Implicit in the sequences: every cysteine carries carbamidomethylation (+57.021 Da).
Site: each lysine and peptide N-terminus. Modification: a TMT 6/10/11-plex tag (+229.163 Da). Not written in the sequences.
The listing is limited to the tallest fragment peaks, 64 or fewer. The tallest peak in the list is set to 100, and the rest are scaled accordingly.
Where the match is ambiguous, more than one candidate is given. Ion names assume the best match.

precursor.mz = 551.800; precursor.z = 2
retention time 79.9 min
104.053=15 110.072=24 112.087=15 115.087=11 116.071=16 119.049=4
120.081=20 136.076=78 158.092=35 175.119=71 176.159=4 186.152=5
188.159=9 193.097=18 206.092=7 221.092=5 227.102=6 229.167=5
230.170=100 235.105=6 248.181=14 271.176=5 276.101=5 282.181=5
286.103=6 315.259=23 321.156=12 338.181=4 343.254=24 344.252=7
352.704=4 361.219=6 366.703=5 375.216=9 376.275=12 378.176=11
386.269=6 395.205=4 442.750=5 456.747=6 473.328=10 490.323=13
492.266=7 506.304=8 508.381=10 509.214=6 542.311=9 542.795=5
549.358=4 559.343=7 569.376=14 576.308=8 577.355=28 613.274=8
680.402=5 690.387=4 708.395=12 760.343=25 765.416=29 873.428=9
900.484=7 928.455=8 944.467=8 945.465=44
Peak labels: y1 +R = 175.119 | y2 +Y = 338.181 | y3 +G = 395.205 | y5 +SM = 613.274 | y6 +F = 760.343 | b1 +I = 343.254 | b2 +F = 490.323 | b3 +S = 577.355 | b4 +M = 708.395 | b5 +G = 765.416 | y1-NH3 = 158.092 | y2-NH3 = 321.156 | y3-NH3 = 378.176 | y4-NH3 = 509.214 | b3-H2O = 559.343 | b4-H2O = 690.387 | a1 = 315.259 | a3 = 549.358 | a4 = 680.402 | precursor-H2O 2+ = 542.795 | int(GY-CO) = 193.097 | int(GY) = 221.092 | int(SMG) = 276.101 | imm(M) = 104.053 | imm(R-NH3) = 112.087 | imm(F) = 120.081 | imm(Y) = 136.076 | cleaved tag = 230.170
First choice: IFSMGYR, probability 0.99
Elemental formula: C48[13C]4H80N11[15N]O12S
Explained intensity: 64%
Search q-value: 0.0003
From protein: Pregnancy zone protein (LOC506828, F1MJK3)
Protein positions: 623-629
Protein's organism: Bos taurus
Order taken from the database: none

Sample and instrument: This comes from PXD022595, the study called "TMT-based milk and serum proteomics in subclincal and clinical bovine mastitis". The sample originates from Bos taurus. Recorded for this sample: material: serum. Proteolytic enzyme: trypsin. The mass spectrometer used for acquisition was Q Exactive.